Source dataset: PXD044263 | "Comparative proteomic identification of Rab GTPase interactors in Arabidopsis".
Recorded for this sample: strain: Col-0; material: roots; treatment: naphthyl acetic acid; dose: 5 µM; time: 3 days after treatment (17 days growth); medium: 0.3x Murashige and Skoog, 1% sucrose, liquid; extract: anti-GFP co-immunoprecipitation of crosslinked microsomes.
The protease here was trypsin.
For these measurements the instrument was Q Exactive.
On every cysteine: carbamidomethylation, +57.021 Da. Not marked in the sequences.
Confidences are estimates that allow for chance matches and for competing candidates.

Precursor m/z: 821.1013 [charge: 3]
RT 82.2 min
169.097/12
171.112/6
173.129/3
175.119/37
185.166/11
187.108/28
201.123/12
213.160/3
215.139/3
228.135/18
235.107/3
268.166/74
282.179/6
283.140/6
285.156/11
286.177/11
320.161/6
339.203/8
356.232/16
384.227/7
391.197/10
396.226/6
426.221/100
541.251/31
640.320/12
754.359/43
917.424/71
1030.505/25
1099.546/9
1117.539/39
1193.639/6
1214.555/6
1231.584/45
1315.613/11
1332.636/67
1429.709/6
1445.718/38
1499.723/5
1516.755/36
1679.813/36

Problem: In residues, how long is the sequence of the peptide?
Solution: It contains 24 residues.

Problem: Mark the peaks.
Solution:
b(2)-18 169.097
IG internal 171.112
SL-28 internal 173.129
y(1) 175.119
VI-28 internal 185.166
b(2) 187.108
SL internal 201.123
VI internal 213.160
LT internal 215.139
IGG internal 228.135
YA internal 235.107
b(3)-18 268.166
GGLG internal 285.156
b(3) 286.177
GVY internal 320.161
LYN internal 391.197
y(4) 426.221
y(5) 541.251
y(6) 640.320
y(7) 754.359
y(8) 917.424
y(9) 1030.505
y(10) 1117.539
y(11)-17 1214.555
y(11) 1231.584
y(12)-17 1315.613
y(12) 1332.636
y(13) 1445.718
y(14)-17 1499.723
y(14) 1516.755
y(15) 1679.813

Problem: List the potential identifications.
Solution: VSVIGGLGVYALTNSLYNVDGGHR (99%)

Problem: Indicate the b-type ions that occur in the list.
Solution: b2 and b3.

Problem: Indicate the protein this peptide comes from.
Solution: Prohibitin-2, mitochondrial (PHB2, Q9ZNT7), residues 21 to 44 (shared; other genes: 1).

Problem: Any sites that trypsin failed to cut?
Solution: Missed sites: 0.